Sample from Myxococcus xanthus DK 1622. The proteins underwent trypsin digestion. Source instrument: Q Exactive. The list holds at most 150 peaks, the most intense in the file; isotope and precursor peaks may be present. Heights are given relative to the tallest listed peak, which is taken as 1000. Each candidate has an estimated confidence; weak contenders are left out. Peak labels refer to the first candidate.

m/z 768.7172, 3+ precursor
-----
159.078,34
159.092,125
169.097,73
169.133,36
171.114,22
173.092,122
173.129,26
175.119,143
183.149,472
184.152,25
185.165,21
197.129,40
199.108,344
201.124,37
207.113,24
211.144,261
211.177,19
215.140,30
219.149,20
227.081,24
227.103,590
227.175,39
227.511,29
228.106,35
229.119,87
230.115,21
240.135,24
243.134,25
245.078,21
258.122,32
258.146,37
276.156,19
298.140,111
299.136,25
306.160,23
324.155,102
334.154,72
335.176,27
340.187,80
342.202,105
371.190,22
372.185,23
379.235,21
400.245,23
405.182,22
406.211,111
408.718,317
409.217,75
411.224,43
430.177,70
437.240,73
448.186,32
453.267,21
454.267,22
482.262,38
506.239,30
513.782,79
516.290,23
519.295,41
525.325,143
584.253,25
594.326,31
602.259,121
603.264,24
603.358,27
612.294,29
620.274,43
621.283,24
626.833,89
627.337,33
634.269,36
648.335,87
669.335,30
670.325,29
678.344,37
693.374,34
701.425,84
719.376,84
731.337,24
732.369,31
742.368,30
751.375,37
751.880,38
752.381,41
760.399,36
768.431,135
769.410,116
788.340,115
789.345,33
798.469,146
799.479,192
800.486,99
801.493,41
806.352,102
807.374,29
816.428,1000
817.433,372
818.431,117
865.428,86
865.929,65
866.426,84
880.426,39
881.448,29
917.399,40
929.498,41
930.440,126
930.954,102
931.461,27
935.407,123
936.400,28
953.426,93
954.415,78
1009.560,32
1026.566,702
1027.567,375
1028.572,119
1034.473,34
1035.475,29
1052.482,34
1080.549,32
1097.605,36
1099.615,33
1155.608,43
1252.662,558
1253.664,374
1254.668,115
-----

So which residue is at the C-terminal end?
The residue is lysine (K).

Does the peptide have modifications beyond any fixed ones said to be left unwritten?
Negative.

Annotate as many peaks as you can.
y3 (335.176) | y4 (406.211) | y5 (519.295) | y6 (648.335) | y7 (719.376) | y8 (816.428) | y8++ (408.718) | y10 (1026.566) | y10++ (513.782) | y11 (1155.608) | y12 (1252.662) | y12++ (626.833) | b2 (173.092) | b5 (448.186) | b7 (620.274) | b8 (806.352) | b9 (953.426) | b10 (1052.482) | b4-H2O (299.136) | b5-H2O (430.177) | b7-H2O (602.259) | b8-H2O (788.340) | b9-H2O (935.407) | b10-H2O (1034.473) | int. AS (159.078) | int. PA (169.097) | int. VP-CO (169.133) | int. PL-CO (183.149) | int. VP (197.129) | int. PE-CO (199.108) | int. PL (211.144) | int. EL-CO (215.140) | int. PE (227.103) | int. EL (243.134) | int. AW (258.122) | int. PAE (298.140) | int. WF-CO (306.160) | int. PEP (324.155) | int. WF (334.154) | int. EPL (340.187) | int. ELAG (371.190) | int. PLPA (379.235) | int. LPAE (411.224) | int. PEPL (437.240) | int. PAELA (482.262) | int. TAWF (506.239) | immonium W (159.092) | int. PL-CO isotope (184.152) | int. PE isotope (228.106) | y8++ isotope (409.217) | b7-H2O isotope (603.264) | b7 isotope (621.283) | y12++ isotope (627.337) | b8-H2O isotope (789.345) | y8 isotope (817.433) | y8 2nd isotope (818.431) | y10 isotope (1027.567) | y10 2nd isotope (1028.572) | b10-H2O isotope (1035.475) | y12 isotope (1253.664) | y12 2nd isotope (1254.668)

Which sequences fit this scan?
TASGMTAWFVPEPLPAELAGMK
Reliability: almost certain

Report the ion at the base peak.
At m/z 816.428: y8, corresponding to the last 8 residues (PAELAGMK), charge 1+.

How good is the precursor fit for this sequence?
Compared with the calculated m/z (768.7183), the error amounts to -1.4 ppm.

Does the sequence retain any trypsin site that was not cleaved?
No site was missed.